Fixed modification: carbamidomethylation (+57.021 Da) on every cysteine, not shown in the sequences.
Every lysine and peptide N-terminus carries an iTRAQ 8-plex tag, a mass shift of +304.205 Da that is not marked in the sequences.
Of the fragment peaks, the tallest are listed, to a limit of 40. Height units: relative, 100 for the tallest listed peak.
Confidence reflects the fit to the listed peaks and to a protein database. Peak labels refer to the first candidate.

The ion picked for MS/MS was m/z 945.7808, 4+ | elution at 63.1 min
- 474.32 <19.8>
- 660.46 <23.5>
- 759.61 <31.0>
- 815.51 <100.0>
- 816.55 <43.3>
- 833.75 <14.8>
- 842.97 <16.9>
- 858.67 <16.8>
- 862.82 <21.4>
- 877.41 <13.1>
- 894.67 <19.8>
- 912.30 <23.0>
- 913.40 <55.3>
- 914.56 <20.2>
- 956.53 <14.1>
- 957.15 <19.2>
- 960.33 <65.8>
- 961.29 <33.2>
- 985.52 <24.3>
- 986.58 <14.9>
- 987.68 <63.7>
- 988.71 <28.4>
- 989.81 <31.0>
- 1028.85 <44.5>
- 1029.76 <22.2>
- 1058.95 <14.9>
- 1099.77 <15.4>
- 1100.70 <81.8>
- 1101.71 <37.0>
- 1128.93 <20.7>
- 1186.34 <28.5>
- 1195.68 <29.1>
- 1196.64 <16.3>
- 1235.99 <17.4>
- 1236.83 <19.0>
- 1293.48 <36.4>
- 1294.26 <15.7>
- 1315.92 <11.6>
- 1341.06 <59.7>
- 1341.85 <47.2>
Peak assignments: 474.32: y4, 815.51: y7, 914.56: y8, 985.52: y9, 1195.68: y11, 833.75: y15++, 960.33: y17++, 1028.85: y18++, 1128.93: y20++, 1186.34: y21++, 1235.99: y22++, 1341.06: y24++, 660.46: b3, 759.61: b4, 858.67: b5, 987.68: b6, 1100.70: b7, 1236.83: b19++, 1293.48: b20++, 862.82: b20+++, 956.53: b23+++, 816.55: y7 M+1, 986.58: y9 M+1, 988.71: b6 M+1, 1101.71: b7 M+1, 1196.64: y11 M+1
Peptide: NIQVVELPIVDSLHPRPPYLPLAVPEDLADR (99%)
Modifications: only the fixed ones | Theoretical neutral mass: 3779.0928 Da | Order taken from the database: N1-Q3, P8-I9, S12-L13, P15-R16, P17-Y19, P21-L22, P25-D27, L28-R31

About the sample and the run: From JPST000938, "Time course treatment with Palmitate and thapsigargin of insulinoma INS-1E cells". The sample analysed here came from Rattus rattus. Experimental condition: material: INS-1E insulinoma cells; strain: INS-1E. Peptides were produced with trypsin as the protease. How were the spectra acquired? On LTQ Orbitrap Velos, using CID. Expect fragment mass errors of up to 0.5 m/z.